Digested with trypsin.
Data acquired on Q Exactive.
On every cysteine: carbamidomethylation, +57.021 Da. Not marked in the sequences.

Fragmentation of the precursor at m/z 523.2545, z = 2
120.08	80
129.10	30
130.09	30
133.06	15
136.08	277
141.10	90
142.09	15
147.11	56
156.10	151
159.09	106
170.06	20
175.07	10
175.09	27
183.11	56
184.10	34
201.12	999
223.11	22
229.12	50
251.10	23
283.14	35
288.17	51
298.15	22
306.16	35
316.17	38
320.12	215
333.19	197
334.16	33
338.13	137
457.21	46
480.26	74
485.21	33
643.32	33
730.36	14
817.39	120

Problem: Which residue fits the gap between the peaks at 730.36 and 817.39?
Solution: Gap of 87.03 observed, consistent with residue mass 87.03 for serine (S).

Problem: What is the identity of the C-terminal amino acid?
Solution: Lysine, K.

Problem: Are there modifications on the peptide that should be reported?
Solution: No modifications to list.

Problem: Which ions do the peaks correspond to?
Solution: 147.11 -> y1 | 333.19 -> y2 | 480.26 -> y3 | 643.32 -> y4 | 730.36 -> y5 | 817.39 -> y6 | 229.12 -> b2 | 129.10 -> y1-H2O | 130.09 -> y1-NH3 | 316.17 -> y2-NH3 | 201.12 -> a2 | 175.07 -> internal SS | 223.11 -> internal SY-CO | 251.10 -> internal SY | 306.16 -> internal FW-CO | 320.12 -> internal SSY-H2O | 334.16 -> internal FW | 338.13 -> internal SSY | 485.21 -> internal SSYF | 120.08 -> imm(F) | 136.08 -> imm(Y) | 159.09 -> imm(W)

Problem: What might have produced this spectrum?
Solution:
1) DISSYFWK [almost certain, 99%]

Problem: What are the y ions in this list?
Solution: y1, y2, y3, y4, y5 and y6.

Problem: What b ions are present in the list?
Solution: b2.

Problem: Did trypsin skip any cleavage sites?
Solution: Missed cleavages: none.

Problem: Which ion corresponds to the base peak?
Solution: The ion a2 gives the peak at m/z 201.12; it corresponds to the first 2 residues (DI), charge 1+, minus CO.